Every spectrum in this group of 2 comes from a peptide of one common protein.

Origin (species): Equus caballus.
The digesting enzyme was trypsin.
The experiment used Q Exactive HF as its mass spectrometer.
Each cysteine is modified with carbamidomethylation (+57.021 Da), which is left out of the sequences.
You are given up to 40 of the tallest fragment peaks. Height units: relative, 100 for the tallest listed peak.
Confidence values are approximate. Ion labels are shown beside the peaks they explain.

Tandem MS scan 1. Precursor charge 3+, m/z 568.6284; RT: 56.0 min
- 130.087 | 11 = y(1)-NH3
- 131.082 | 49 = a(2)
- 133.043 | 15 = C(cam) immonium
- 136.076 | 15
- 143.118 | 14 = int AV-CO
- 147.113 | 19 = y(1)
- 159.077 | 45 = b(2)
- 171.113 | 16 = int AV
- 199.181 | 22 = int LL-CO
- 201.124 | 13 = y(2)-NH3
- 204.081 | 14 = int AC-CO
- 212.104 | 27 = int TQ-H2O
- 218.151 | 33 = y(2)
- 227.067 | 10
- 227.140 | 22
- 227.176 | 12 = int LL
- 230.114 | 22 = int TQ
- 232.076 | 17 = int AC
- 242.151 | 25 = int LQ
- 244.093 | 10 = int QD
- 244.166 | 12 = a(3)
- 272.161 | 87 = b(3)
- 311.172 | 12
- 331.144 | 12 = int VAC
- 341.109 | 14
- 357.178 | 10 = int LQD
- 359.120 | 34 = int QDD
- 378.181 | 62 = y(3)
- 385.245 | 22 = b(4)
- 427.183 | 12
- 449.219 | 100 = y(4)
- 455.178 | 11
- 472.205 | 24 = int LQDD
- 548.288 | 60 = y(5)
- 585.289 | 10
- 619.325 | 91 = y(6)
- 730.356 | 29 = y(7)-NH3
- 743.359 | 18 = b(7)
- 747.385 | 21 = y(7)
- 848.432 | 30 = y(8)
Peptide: SALLQDDITQAVACAK
Match probability: 99%

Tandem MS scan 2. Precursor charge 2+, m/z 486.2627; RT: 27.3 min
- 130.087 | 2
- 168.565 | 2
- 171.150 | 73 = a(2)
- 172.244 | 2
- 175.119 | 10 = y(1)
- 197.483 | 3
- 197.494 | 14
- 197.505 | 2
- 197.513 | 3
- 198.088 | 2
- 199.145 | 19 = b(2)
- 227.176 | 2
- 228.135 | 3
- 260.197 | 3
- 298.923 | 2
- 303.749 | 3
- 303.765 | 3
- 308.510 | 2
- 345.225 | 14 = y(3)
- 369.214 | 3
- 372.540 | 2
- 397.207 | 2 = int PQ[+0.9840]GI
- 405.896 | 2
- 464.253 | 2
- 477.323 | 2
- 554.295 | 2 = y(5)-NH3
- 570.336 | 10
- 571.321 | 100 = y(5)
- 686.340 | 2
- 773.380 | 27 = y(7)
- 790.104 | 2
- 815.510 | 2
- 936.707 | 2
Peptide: VVSDPQ[+0.9840]GIR
Match probability: 98%

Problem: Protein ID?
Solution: lysozyme (LYZ, F7CU94).

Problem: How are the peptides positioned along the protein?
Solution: SALLQDDITQAVACAK (100-115), VVSDPQGIR (117-125).

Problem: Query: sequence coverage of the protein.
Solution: The peptides cover 25 of the 148 residues, i.e. 17%.